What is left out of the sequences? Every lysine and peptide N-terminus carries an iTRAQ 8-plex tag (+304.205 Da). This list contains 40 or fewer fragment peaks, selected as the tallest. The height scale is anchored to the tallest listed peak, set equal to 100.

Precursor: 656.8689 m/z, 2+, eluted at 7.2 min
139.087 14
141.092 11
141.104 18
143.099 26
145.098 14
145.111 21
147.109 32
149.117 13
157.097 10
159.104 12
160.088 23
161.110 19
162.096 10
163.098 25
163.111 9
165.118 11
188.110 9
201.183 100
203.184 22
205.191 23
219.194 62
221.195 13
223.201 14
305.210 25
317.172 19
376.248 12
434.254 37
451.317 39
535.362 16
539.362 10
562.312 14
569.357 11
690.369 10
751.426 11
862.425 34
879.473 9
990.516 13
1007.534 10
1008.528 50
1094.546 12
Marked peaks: 305.21: intact tag, 434.25: b1, 451.32: y1, 562.31: b2, 690.37: b4, 751.43: y5, 862.43: b6, 879.47: y6
Rank 1: EQGAGDK, probability 0.99
Modifications: only the fixed ones | Formula: C41[13C]14H93N15[15N]2O19 | Theoretical neutral mass: 1311.7244 Da | Precursor mass error: -0.9 ppm | Cleavages seen: 4 of 6 | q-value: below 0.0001 | From protein: Peroxiredoxin-5 (A0A3Q1F747) | Position in protein: 115-121 | Taxon: Acanthochromis polyacanthus | Order taken from the database: G3-A4, G5-D6

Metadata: Taxonomy: Acanthochromis polyacanthus. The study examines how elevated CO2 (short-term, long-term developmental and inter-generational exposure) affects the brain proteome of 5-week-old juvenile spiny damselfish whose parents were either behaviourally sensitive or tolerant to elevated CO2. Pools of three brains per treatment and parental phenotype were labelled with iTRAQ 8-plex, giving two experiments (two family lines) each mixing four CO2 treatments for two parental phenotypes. Conditions of this sample: material: whole brain; time: juvenile, 5 weeks old; extract: protein, tryptic peptides, SCX fractionated; mixed channels: control and elevated CO2 (short-term, long-term, inter-generational) for sensitive and tolerant parental phenotypes. Digest: trypsin. The mass spectrometer was Q Exactive HF.